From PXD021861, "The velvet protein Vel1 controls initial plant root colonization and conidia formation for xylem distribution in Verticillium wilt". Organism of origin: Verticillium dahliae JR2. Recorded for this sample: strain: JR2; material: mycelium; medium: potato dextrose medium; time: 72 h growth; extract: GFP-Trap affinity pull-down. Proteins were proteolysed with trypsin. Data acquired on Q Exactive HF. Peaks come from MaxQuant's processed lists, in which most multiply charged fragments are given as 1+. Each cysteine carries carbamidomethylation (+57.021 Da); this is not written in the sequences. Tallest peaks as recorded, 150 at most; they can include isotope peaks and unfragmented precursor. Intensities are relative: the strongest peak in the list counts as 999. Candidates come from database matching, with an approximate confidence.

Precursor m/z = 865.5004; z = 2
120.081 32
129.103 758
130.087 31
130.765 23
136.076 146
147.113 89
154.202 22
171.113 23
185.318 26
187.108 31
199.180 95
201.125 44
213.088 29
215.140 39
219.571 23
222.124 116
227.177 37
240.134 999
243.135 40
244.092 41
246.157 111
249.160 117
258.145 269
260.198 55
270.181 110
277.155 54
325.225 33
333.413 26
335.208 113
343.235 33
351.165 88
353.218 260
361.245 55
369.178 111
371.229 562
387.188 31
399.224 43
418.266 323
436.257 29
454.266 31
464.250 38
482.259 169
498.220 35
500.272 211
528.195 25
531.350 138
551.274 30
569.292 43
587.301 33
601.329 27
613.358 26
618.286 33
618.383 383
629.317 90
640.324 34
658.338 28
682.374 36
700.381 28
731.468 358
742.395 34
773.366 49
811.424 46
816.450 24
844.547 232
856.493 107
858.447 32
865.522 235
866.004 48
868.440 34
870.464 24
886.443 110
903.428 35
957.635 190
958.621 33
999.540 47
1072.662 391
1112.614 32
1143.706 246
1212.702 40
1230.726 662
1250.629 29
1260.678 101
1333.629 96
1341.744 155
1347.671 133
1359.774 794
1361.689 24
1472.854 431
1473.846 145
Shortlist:
1) EKIESADLILSIGTLK [0.99]
Mods: none | Formula: C77H136N18O26 | Calculated monoisotopic mass: 1728.9873 Da | Intensity explained: 75% | Cleavages seen: 14 of 15 | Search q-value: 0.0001 | Taxon: Verticillium dahliae | Residues whose order the peaks leave open: E1-K2
Fragment assignments: 129.103 = y1-H2O | 130.087 = y1-NH3 | 147.113 = y1 | 171.113 = IG internal | 199.180 = LI-CO internal | 201.125 = LS internal | 215.140 = TL internal | 227.177 = LI internal | 240.134 = b2-H2O | 243.135 = IE internal | 258.145 = b2 | 260.198 = y2 | 343.235 = a3 | 353.218 = b3-H2O | 361.245 = y3 | 371.229 = b3 | 387.188 = SADL internal | 418.266 = y4 | 482.259 = b4-H2O | 500.272 = b4 | 531.350 = y5 | 569.292 = b5-H2O | 587.301 = b5 | 618.383 = y6 | 640.324 = b6-H2O | 658.338 = b6 | 731.468 = y7 | 773.366 = b7 | 844.547 = y8 | 856.493 = parent-H2O++ | 868.440 = b8-H2O | 886.443 = b8 | 957.635 = y9 | 999.540 = b9 | 1072.662 = y10 | 1112.614 = b10 | 1143.706 = y11 | 1230.726 = y12 | 1359.774 = y13 | 1472.854 = y14 | 1473.846 = y14 13C